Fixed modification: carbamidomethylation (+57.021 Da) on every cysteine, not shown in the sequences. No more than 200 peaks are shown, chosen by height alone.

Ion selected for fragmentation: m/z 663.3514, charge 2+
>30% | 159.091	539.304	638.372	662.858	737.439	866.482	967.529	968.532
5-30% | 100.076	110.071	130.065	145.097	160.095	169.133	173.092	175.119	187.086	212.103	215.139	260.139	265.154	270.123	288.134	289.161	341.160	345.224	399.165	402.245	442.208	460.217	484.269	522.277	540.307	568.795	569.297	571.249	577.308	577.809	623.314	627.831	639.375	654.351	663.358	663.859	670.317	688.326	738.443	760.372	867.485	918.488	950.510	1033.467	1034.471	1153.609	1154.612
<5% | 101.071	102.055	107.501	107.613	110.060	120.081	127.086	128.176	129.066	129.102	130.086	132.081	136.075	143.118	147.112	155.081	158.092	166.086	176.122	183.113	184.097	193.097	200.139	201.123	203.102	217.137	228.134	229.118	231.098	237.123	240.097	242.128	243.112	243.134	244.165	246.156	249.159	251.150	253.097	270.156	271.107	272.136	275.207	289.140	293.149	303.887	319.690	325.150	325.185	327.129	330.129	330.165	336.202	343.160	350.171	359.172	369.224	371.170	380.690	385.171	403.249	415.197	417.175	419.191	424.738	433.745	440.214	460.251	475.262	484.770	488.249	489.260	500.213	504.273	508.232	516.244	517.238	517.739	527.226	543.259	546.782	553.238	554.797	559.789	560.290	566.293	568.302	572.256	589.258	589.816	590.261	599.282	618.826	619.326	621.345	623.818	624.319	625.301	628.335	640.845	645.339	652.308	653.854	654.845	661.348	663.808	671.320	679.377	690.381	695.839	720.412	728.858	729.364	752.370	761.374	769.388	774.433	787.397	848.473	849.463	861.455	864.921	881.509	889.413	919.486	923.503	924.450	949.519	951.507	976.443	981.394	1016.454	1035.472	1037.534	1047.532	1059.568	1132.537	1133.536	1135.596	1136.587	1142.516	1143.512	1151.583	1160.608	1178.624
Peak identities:
y(1) +R	175.119
y(2) +N	289.161
y(3) +I	402.245
y(4) +H	539.304
y(5) +V	638.372
y(5)++	319.690
y(6) +V	737.439
y(6)++	369.224
y(7) +E	866.482
y(7)++	433.745
y(8) +T	967.529
y(8)++	484.269
y(9) +W	1153.609
y(9)++	577.308
y(10)++ +T	627.831
b(2) +AT	173.092
b(3) +W	359.172
b(4) +T	460.217
b(5) +E	589.258
b(6) +V	688.326
b(7) +V	787.397
b(8) +H	924.450
b(9) +I	1037.534
b(10) +N	1151.583
y(1)-NH3	158.092
y(2)-NH3	272.136
y(4)-NH3	522.277
y(5)-NH3	621.345
y(6)-NH3	720.412
y(7)-H2O	848.473
y(7)-NH3	849.463
y(7)-H2O++	424.738
y(8)-H2O	949.519
y(8)-NH3	950.510
y(8)-H2O++	475.262
y(9)-H2O	1135.596
y(9)-NH3	1136.587
y(9)-H2O++	568.302
y(9)-NH3++	568.795
y(10)-H2O++	618.826
b(2)-H2O	155.081
b(3)-H2O	341.160
b(4)-H2O	442.208
b(5)-H2O	571.249
b(6)-H2O	670.317
b(7)-H2O	769.388
a(2)	145.097
parent-H2O++	654.351
int(IN-CO)	200.139
int(EV-CO)	201.123
int(TE-CO)	203.102
int(IN)	228.134
int(EV)	229.118
int(TE)	231.098
int(HI)	251.150
int(TW-CO)	260.139
int(TW-H2O)	270.123
int(TW)	288.134
int(TEV)	330.165
int(VVH)	336.202
int(WTE-H2O)	399.165
int(WTE)	417.175
int(WTEV)	516.244
Imm-E	102.055
Imm-H	110.071
Imm-W	159.091
Imm-W iso1	160.095
y(1) iso1	176.122
int(TW) iso1	289.140
y(3) iso1	403.249
y(8)++ iso1	484.770
y(4) iso1	540.307
y(9)-NH3++ iso1	569.297
b(5)-H2O iso1	572.256
y(9)++ iso1	577.809
b(5) iso1	590.261
y(10)-H2O++ iso1	619.326
y(10)++ iso1	628.335
y(5) iso1	639.375
b(6)-H2O iso1	671.320
y(6) iso1	738.443
y(7) iso1	867.485
y(8)-NH3 iso1	951.507
y(8) iso1	968.532
y(9) iso1	1154.612
Sequence: ATWTEVVHINR
Confidence: 99%
Runners-up: none found
Modified residues: none
Elemental formula: C59H92N18O17
Precursor error: -0.4 ppm
Intensity explained: 70%
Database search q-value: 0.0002
Source protein: Dual specificity calcium/calmodulin-dependent 3',5'-cyclic nucleotide phosphodiesterase 1C (PDE1C, Q14123)
Protein positions: 508-518
Taxon: Homo sapiens
Measured neutral mass: 1324.688 Da
Likely also present: LEQQVDDLEGSLEQEKK/3 at m/z 663.33, with y(1) 147.112, b(2) 243.134, y(2) 275.207, y(5) 661.348, y(6) 774.433, y(8) 918.488, y(9) 1047.532, y(10) 1160.608

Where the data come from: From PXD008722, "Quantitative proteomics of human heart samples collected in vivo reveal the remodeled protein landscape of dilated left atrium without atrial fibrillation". Derived from Homo sapiens. Experimental condition: material: right atrium biopsy; clinical group: mitral valve regurgitation; fraction: 9. Cleavage enzyme: trypsin. Note that the data were acquired on Q Exactive with HCD fragmentation.